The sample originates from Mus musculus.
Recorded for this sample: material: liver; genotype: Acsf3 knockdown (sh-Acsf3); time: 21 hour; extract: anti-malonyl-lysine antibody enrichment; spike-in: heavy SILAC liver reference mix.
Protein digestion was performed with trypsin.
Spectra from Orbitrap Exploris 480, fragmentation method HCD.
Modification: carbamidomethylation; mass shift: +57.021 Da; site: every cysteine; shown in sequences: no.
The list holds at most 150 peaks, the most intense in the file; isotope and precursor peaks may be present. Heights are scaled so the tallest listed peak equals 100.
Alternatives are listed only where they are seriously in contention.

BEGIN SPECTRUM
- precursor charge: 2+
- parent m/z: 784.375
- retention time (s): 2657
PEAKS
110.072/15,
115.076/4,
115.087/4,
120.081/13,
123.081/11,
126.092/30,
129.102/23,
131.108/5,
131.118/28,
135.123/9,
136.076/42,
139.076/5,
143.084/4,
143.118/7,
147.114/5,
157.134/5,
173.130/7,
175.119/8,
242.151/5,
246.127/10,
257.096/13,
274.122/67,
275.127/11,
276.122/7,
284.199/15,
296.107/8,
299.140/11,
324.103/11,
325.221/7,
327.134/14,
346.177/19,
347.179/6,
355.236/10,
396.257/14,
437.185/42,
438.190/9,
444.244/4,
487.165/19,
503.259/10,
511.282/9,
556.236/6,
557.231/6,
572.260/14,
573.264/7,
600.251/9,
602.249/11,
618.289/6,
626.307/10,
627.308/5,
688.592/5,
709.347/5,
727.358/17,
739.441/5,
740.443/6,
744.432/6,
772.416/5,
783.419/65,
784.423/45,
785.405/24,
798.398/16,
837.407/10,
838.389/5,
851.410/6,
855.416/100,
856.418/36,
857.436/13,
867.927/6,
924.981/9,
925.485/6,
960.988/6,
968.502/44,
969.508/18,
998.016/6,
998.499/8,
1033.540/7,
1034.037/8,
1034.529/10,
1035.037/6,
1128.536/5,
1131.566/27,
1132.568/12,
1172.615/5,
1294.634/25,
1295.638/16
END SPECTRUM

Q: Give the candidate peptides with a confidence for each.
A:
1. LCYYIGATDDAATK[Label:13C(6)]	99%

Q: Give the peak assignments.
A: 135.123 y1-H2O; 136.076 Imm-Y; 242.151 internal-IGA; 246.127 a2; 274.122 b2; 275.127 b2 M+1; 296.107 internal-CY-CO; 299.140 internal-YY-CO; 324.103 internal-CY; 325.221 y3; 327.134 internal-YY; 396.257 y4; 437.185 b3; 438.190 b3 M+1; 487.165 internal-CYY; 511.282 y5; 600.251 b4; 626.307 y6; 627.308 y6 M+1; 709.347 y7-H2O; 727.358 y7; 798.398 y8; 837.407 y9-H2O; 838.389 y9-NH3; 855.416 y9; 856.418 y9 M+1; 968.502 y10; 969.508 y10 M+1; 1131.566 y11; 1132.568 y11 M+1; 1294.634 y12; 1295.638 y12 M+1